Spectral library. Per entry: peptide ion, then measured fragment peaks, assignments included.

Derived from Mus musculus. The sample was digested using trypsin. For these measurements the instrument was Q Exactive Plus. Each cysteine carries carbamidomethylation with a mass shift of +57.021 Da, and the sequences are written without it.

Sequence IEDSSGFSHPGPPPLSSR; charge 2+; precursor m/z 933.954
1335.674 15 y13
1131.597 82 y11
1114.474 72 b11
1044.558 71 y10
960.401 156 b9
942.392 95 b9-H2O
925.436 50 precursor-NH3²⁺
924.948 44 precursor-H2O²⁺
914.400 26
908.668 21
907.497 999 y9
890.475 22 y9-NH3
889.483 17 y9-H2O
877.910 14
877.397 14 y17²⁺
812.890 47 y16²⁺
811.443 18
810.450 105 y8
755.372 110 y15²⁺
753.428 152 y7
668.841 14
656.371 23 y6
559.317 21 y5
445.193 13 b4
379.551 13
372.166 16 int(FSH)
349.182 48 y3
261.707 11
235.116 12
230.114 14
215.138 19 a2
175.118 59 y1
146.645 12
129.102 15
How sure: 0.99

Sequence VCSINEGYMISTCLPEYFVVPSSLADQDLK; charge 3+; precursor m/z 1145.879
2307.246 23
1808.906 122 y16 13C
1807.909 96 y16
1419.752 81 y13 13C
1418.749 79 y13
1283.584 30
1271.672 137 y12
1172.614 278 y11
1167.506 30 b10
1158.071 30
1073.545 999 y10
1067.131 21
1059.501 24 y28³⁺
1055.525 39 y10-H2O
1054.441 82 b9
1036.426 37 b9-H2O
978.446 21
976.490 102 y9
927.446 33
923.392 35 b8
909.440 29
889.455 33 y8
814.358 115
802.441 27
796.357 36
735.368 38 int(PEYFVV)
703.304 35 b6
689.350 40 y6
681.336 29
646.284 24
636.299 124 int(PEYFV)
618.307 89 y5
608.303 23
584.762 21
571.271 38 int(PSSLAD)
552.303 42
538.232 17
537.778 17
537.237 102 int(PEYF)
509.236 37
504.289 17
503.279 99 y4
486.256 21 y4-NH3
462.201 24 int(ISTC)
439.220 35
410.207 23 int(YFV)
393.823 18
390.165 222 int(PEY)
371.187 18
362.169 73
329.127 30 b3-H2O
311.137 75 int(YF)
301.113 16 int(NEG)
283.143 24 int(YF-CO)
282.930 19
261.105 16
260.196 28 y2
260.105 28 b2
258.110 19
256.127 25
245.811 16
243.134 20
240.095 15
How sure: 0.99